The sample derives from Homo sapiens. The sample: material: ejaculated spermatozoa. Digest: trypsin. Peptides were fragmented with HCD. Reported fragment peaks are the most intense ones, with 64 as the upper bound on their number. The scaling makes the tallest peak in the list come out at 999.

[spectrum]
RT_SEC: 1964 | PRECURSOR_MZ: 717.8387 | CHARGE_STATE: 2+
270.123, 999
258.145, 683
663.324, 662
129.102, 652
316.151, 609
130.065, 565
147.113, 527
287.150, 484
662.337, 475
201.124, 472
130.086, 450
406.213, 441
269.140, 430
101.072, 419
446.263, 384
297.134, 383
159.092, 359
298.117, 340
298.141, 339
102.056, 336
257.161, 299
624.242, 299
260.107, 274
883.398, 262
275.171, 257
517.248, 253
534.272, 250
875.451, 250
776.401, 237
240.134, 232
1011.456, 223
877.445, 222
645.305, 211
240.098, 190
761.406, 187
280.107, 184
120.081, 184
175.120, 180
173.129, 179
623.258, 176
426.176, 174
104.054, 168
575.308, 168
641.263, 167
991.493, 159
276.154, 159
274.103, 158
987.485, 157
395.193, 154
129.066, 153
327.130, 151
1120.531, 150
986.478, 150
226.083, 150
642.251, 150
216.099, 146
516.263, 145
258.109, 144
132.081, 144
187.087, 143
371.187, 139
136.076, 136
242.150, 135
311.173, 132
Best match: QWENTIEQMQK
P(correct): 99%
Formula: C61H95N17O21S; Error: +1.3 ppm; Explained intensity: 54%; Protein: Coiled-coil domain-containing protein 39 (CCDC39, Q9UFE4); Location: 226-236; Organism: Homo sapiens; Residues whose order the peaks leave open: Q1-W2
Interpreted peaks: 101.072 a1 | 102.056 E immonium | 104.054 M immonium | 129.102 y1-H2O | 130.086 y1-NH3 | 147.113 y1 | 159.092 W immonium | 216.099 NT internal | 240.098 EQ-H2O internal | 257.161 y2-H2O | 258.109 EQ internal | 258.145 y2-NH3 | 260.107 QM internal | 275.171 y2 | 287.150 a2 | 297.134 b2-H2O | 298.117 b2-NH3 | 406.213 y3 | 426.176 b3-H2O | 516.263 y4-H2O | 517.248 y4-NH3 | 534.272 y4 | 641.263 b5-H2O | 642.251 b5-NH3 | 645.305 y5-H2O | 663.324 y5 | 776.401 y6 | 877.445 y7 | 883.398 b7-H2O | 991.493 y8 | 1011.456 b8-H2O | 1120.531 y9
Another precursor seems to contribute: LSDLQNVSEGLEK [z=2] - 201.124 b2 | 276.154 y2 | 316.151 b3 | 446.263 y4 | 575.308 y5 | 662.337 y6 | 761.406 y7 | 875.451 y8 | 986.478 b9